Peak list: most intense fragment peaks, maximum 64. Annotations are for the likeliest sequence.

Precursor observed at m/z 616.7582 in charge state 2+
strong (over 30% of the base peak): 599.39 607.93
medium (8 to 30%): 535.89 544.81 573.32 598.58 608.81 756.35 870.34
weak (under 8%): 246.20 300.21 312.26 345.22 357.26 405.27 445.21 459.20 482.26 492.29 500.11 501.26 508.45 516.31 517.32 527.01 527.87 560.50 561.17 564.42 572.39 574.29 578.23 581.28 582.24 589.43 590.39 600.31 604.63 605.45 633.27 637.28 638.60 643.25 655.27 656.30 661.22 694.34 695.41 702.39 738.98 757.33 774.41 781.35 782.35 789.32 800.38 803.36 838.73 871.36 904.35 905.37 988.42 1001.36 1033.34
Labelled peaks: b4-H2O 345.22 | b5-H2O 459.20 | y4 492.29 | y9-H2O(2+) 535.89 | y9(2+) 544.81 | b6-NH3 561.17 | y10(2+) 573.32 | b6 578.23 | prec-H2O(2+) 607.93 | y5-H2O 637.28 | y5 655.27 | y5 iso1 656.30 | y6 756.35 | y6 iso1 757.33 | y7 870.34 | y7 iso1 871.36 | y8 1001.36
Best match: SGSMNTYDETK, probability 0.99
Elemental formula: C49H77N13O22S | Precursor error: -0.7 ppm | Share of listed intensity explained: 45% | Bond coverage: 7 of 10 | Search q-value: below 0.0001 | Protein match: Delta-like protein (A0A8W8LX43) | Location: 324-334 | Precursor neutral mass: 1231.502 Da

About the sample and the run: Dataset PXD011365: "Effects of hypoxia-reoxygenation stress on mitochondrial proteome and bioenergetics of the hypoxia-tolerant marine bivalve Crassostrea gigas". This sample is of Magallana gigas origin. enzyme=trypsin. Fragment m/z values are accurate only to about 0.5.